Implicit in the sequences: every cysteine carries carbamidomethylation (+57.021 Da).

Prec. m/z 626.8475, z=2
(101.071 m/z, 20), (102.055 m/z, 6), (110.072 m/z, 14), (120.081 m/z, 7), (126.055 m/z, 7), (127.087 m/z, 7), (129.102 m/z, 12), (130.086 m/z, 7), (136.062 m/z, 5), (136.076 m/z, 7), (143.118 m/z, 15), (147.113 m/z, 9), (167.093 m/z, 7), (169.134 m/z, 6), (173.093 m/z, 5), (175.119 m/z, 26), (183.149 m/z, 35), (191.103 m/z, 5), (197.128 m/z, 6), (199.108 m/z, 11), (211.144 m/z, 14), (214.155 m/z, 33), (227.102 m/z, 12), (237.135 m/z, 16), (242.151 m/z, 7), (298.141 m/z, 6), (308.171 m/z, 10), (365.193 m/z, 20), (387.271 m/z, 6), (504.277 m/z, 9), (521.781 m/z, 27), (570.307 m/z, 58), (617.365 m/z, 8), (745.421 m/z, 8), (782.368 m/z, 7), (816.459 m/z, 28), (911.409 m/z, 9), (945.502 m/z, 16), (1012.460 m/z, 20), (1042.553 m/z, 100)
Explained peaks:
175.119  y1 +R
387.271  y3 +VI
617.365  y5 +TE
745.421  y6 +Q
816.459  y7 +A
945.502  y8 +E
1042.553  y9 +P
521.781  y9++
570.307  y10++ +P
211.144  b2 +LP
183.149  a2
199.108  internal PE-CO
227.102  internal PE
298.141  internal PEA
101.071  imm. Q
102.055  imm. E
Putative IDs:
- LPPEAQTEVIR (0.99)
Precursor error: -1.5 ppm
Cleavages seen: 8 of 10
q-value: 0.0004
Residues whose order the peaks leave open: T7-E8, V9-I10

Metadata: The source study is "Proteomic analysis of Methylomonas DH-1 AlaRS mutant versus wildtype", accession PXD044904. Sampled organism(s): Methylomonas sp. Conditions of this sample: strain: DH-1; material: cells; medium: nitrate mineral salts medium with 20% methane. The peptides result from digestion with trypsin. Acquired on Q Exactive Plus with HCD.